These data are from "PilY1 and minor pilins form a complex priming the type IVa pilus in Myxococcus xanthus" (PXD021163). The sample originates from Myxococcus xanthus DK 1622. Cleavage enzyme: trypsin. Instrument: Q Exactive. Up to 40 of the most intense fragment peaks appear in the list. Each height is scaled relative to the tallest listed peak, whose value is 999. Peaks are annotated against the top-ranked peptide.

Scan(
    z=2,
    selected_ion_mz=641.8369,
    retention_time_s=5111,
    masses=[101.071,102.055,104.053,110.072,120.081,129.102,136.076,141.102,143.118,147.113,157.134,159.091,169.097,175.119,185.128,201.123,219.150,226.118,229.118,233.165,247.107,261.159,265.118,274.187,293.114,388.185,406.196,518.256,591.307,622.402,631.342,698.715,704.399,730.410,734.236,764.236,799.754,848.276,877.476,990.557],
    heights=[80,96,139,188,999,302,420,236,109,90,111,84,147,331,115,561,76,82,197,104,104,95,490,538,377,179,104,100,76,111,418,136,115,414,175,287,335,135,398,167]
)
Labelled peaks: 102.055 is a1, 120.081 is Imm-F, 136.076 is Imm-Y, 175.119 is y1, 233.165 is LF-CO internal, 261.159 is LF internal, 265.118 is a2, 274.187 is y2, 293.114 is b2, 388.185 is b3-H2O, 406.196 is b3, 518.256 is y4, 631.342 is y5, 730.410 is y6, 877.476 is y7, 990.557 is y8
Peptide call: EYLFVLEDVR
Certainty: 99%
Molecular formula: C60H91N13O18
Mass error: -1.0 ppm
Bond coverage: 7 of 9
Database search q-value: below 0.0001
Organism: Myxococcus xanthus
Order not shown by the fragments: E1-Y2, E7-D8